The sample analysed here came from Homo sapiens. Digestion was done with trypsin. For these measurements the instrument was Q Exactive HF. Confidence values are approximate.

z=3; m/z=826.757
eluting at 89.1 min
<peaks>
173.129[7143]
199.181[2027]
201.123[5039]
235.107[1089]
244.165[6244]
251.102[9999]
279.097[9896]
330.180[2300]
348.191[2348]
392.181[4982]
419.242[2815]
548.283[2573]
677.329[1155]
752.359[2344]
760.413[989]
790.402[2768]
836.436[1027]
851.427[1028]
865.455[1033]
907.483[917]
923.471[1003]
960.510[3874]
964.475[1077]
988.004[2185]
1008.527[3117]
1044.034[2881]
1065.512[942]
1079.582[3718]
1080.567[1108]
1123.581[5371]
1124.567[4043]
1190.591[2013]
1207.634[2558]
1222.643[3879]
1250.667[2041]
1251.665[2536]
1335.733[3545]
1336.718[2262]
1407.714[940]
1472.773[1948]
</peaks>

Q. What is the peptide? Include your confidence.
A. DYLIEDGTVHLVYGILEEPFR (99%)

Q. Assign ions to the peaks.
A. 419.24 is y3, 548.28 is y4, 677.33 is y5, 790.40 is y6, 960.51 is y8, 1123.58 is y9, 1222.64 is y10, 1335.73 is y11, 1472.77 is y12, 865.46 is y15++, 1044.03 is y18++, 279.10 is b2, 392.18 is b3, 251.10 is a2, 173.13 is int. TV-CO, 201.12 is int. TV

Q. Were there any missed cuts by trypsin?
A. None.

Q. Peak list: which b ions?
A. b2 and b3.